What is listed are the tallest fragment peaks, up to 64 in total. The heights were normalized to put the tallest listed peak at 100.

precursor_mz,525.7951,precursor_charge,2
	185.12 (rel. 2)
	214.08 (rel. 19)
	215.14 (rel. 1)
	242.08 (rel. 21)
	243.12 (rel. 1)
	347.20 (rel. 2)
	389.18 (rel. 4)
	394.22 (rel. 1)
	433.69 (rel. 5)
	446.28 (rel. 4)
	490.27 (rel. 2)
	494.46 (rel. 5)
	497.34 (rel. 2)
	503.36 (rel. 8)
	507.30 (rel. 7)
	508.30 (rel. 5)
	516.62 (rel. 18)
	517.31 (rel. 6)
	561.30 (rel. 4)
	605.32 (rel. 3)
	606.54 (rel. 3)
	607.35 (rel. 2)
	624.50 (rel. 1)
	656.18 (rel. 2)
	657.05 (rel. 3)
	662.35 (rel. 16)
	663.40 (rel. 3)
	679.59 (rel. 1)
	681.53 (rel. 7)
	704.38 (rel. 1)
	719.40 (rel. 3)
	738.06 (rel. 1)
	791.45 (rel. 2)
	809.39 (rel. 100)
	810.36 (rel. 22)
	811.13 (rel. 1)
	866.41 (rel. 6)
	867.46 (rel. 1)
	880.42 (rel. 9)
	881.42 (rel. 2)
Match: (cam)-LAFTDVSIK
Reliability: 0.70
Ion assignments:
	185.12 (rel. 2) = ?
	214.08 (rel. 19) = a(2)
	215.14 (rel. 1) = ?
	242.08 (rel. 21) = b(2)
	243.12 (rel. 1) = ?
	347.20 (rel. 2) = y(3)
	389.18 (rel. 4) = b(3)
	394.22 (rel. 1) = ?
	433.69 (rel. 5) = ?
	446.28 (rel. 4) = y(4)
	490.27 (rel. 2) = b(4)
	494.46 (rel. 5) = ?
	497.34 (rel. 2) = ?
	503.36 (rel. 8) = ?
	507.30 (rel. 7) = ?
	508.30 (rel. 5) = ?
	516.62 (rel. 18) = parent-H2O++
	517.31 (rel. 6) = ?
	561.30 (rel. 4) = y(5)
	605.32 (rel. 3) = b(5)
	606.54 (rel. 3) = ?
	607.35 (rel. 2) = ?
	624.50 (rel. 1) = ?
	656.18 (rel. 2) = ?
	657.05 (rel. 3) = ?
	662.35 (rel. 16) = y(6)
	663.40 (rel. 3) = y(6) isotope
	679.59 (rel. 1) = ?
	681.53 (rel. 7) = ?
	704.38 (rel. 1) = b(6)
	719.40 (rel. 3) = ?
	738.06 (rel. 1) = ?
	791.45 (rel. 2) = ?
	809.39 (rel. 100) = y(7)
	810.36 (rel. 22) = y(7) isotope
	811.13 (rel. 1) = ?
	866.41 (rel. 6) = ?
	867.46 (rel. 1) = ?
	880.42 (rel. 9) = y(8)
	881.42 (rel. 2) = y(8) isotope

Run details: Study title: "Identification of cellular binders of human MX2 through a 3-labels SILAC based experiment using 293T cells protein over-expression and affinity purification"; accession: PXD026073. Derived from Homo sapiens. Conditions of this sample: strain: 293T; material: cell lysate; extract: streptavidin affinity purification. Digestion protease: trypsin. Run on LTQ Orbitrap Velos. MS2 resolution: low (0.5 m/z tolerance).